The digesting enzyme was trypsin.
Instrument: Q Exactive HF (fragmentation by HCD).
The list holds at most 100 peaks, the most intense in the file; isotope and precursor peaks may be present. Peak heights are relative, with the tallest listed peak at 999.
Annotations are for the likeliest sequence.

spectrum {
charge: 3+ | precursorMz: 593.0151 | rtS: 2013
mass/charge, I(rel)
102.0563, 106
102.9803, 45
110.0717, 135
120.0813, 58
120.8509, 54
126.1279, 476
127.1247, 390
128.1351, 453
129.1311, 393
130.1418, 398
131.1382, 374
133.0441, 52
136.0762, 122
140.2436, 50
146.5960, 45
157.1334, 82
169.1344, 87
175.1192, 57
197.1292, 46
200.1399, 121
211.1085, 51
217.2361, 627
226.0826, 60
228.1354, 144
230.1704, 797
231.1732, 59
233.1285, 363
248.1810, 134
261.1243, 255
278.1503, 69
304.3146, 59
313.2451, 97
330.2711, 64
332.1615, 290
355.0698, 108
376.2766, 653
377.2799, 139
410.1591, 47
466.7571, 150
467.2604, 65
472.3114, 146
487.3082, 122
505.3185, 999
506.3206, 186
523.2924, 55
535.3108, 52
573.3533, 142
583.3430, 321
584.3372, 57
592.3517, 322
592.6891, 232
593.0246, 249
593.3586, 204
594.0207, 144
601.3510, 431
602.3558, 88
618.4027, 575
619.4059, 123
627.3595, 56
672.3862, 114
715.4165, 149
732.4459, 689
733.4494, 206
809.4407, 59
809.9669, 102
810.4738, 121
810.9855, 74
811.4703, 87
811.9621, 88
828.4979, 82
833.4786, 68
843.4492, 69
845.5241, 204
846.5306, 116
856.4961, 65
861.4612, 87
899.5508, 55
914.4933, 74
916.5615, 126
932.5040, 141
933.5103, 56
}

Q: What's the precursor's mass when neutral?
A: With 1.00728 as the proton mass, (m/z − 1.00728) × 3 = 1776.023 Da.

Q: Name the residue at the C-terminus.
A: Lysine (K)

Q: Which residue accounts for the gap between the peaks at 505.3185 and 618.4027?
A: A difference of 113.0842 is observed; it matches leucine or isoleucine (L/I), residue mass 113.0841.

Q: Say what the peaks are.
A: 376.2766 [y1 +K(tmt)] | 505.3185 [y2 +E] | 618.4027 [y3 +L] | 732.4459 [y4 +N] | 845.5241 [y5 +L] | 916.5615 [y6 +A] | 601.3510 [b3 +ENK(tmt)] | 861.4612 [b5 +PY] | 932.5040 [b6 +A] | 466.7571 [b6^2] | 523.2924 [b7^2 +L] | 487.3082 [y2-H2O] | 715.4165 [y4-NH3] | 828.4979 [y5-NH3] | 899.5508 [y6-NH3] | 226.0826 [b2-H2O] | 583.3430 [b3-H2O] | 843.4492 [b5-H2O] | 914.4933 [b6-H2O] | 102.0563 [a1] | 573.3533 [a3] | 200.1399 [int. LN-CO] | 228.1354 [int. LN] | 233.1285 [int. PY-CO] | 261.1243 [int. PY] | 332.1615 [int. PYA] | 472.3114 [int. NK(tmt)] | 136.0762 [imm Y] | 230.1704 [cleaved tag] | 126.1279 [reporter ion] | 127.1247 [reporter ion] | 128.1351 [reporter ion] | 129.1311 [reporter ion] | 130.1418 [reporter ion] | 131.1382 [reporter ion] | 231.1732 [cleaved tag+i] | 377.2799 [y1+i] | 467.2604 [b6^2+i] | 506.3206 [y2+i] | 602.3558 [b3+i] | 619.4059 [y3+i] | 733.4494 [y4+i] | 846.5306 [y5+i] | 933.5103 [b6+i]

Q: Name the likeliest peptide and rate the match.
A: ENK(tmt)PYALNLEK(tmt), probability 99%